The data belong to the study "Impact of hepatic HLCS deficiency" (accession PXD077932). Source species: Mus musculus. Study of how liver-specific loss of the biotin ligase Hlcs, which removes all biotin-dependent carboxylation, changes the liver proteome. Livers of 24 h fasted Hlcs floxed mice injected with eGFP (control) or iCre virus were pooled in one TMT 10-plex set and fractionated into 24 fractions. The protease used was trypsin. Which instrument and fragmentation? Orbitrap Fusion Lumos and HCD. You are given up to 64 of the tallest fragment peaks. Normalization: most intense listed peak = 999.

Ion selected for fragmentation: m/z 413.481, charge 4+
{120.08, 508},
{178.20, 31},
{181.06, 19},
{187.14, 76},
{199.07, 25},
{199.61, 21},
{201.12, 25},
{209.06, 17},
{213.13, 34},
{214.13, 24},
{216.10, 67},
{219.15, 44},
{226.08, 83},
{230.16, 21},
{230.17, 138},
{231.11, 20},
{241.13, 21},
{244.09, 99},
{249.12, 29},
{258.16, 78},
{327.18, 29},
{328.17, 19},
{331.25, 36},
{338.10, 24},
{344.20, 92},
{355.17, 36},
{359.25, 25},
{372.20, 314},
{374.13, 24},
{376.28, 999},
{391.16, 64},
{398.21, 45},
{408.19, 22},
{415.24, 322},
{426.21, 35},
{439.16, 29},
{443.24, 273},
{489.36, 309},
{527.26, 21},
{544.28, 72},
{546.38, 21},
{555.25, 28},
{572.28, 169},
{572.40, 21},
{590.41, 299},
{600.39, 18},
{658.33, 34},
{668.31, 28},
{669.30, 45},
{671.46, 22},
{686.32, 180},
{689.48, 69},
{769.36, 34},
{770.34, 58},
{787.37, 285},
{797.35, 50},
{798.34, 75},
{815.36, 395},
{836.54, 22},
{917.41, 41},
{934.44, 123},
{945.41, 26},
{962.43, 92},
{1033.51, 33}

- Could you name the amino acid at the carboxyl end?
  Residue: lysine (K).

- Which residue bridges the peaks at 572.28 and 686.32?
  A difference of 114.04 is observed; it matches asparagine (N), residue mass 114.04.

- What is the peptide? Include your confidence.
  RTNAENEFVTIK[TMT6plex] (confidence 99%)

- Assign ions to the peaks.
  {"376.28": "y1", "489.36": "y2", "590.41": "y3", "689.48": "y4", "836.54": "y5", "258.16": "b2", "372.20": "b3", "443.24": "b4", "572.28": "b5", "686.32": "b6", "815.36": "b7", "408.19": "b7^2+", "962.43": "b8", "359.25": "y1-NH3", "572.40": "y3-H2O", "671.46": "y4-H2O", "241.13": "b2-NH3", "355.17": "b3-NH3", "426.21": "b4-NH3", "555.25": "b5-NH3", "668.31": "b6-H2O", "669.30": "b6-NH3", "797.35": "b7-H2O", "798.34": "b7-NH3", "945.41": "b8-NH3", "230.16": "a2", "344.20": "a3", "415.24": "a4", "544.28": "a5", "658.33": "a6", "787.37": "a7", "934.44": "a8", "201.12": "internal-VT", "216.10": "internal-TN", "226.08": "internal-EN-H2O", "244.09": "internal-EN", "391.16": "internal-NEF", "120.08": "imm(F)", "230.17": "intact tag"}

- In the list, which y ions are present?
  y1, y2, y3, y4 and y5.

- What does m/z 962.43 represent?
  For m/z 962.43, the assignment is b8: the first 8 residues (RTNAENEF), charge 1+.

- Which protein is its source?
  Keratin, type II cytoskeletal 1 (Krt1, P04104), residues 285 to 296 (other genes whose proteins hold it: 1).

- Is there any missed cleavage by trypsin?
  1 found, after R1.